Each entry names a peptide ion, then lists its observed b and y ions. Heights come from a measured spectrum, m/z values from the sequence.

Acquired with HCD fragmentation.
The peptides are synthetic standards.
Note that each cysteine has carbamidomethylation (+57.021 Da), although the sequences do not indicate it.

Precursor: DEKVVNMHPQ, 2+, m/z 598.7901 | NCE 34
147.076,18 [y1];
244.129,100 [y2];
245.077,7 [b2];
363.174,5 [y6^2];
373.172,9 [b3];
381.188,11 [y3];
472.240,24 [b4];
476.755,19 [y8^2];
512.229,5 [y4];
525.755,1 [b9^2];
541.277,6 [y9^2];
571.309,4 [b5];
626.271,15 [y5];
685.352,2 [b6];
725.340,41 [y6];
816.392,3 [b7];
824.408,29 [y7];
952.503,5 [y8];
953.451,12 [b8]

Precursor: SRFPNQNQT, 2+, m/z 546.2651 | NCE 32
120.066,18 [y1];
244.140,59 [b2];
248.124,10 [y2];
301.656,20 [b5^2];
362.167,6 [y3];
365.685,23 [b6^2];
391.209,70 [b3];
422.707,30 [b7^2];
486.736,27 [b8^2];
488.262,9 [b4];
490.226,3 [y4];
602.305,90 [b5];
701.321,5 [y6];
730.363,100 [b6];
844.406,85 [b7];
848.390,8 [y7];
972.465,13 [b8]

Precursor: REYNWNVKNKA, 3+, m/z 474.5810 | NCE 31
286.151,12 [b2];
332.193,19 [y3];
449.214,15 [b3];
460.288,29 [y4];
559.356,19 [y5];
563.257,100 [b4];
602.797,13 [b9^2];
673.399,14 [y6];
749.337,23 [b5];
863.379,20 [b6]